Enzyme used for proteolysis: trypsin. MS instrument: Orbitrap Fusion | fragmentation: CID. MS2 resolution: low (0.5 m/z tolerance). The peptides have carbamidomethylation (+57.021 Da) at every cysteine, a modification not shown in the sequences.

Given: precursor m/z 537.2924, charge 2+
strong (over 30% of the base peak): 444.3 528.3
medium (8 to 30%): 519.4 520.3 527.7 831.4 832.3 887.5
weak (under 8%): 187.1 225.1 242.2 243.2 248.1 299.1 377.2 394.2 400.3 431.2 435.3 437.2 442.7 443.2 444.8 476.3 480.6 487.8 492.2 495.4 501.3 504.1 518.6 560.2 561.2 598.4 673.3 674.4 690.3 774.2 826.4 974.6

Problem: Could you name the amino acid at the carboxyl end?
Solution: K, lysine.

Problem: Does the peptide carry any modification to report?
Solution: No modifications to list.

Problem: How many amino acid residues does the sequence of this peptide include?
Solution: Residues: 10.

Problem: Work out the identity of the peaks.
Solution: 444.3 = y8++, 528.3 = parent-H2O++, 887.5 = y8, 187.1 = b2, 487.8 = y9++, 435.3 = y8-H2O++, 248.1 = y2, 598.4 = b6, 476.3 = y4, 826.4 = b8

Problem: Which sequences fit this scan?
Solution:
- VSPTNVVETK [near certain, 99%]

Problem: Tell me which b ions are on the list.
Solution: b2, b6 and b8.

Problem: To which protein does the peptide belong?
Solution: (S)-ureidoglycine aminohydrolase cupin domain-containing protein (AB1Y20_003278, A0AB34JED3), residues 5 to 14.

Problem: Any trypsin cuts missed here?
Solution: None were missed.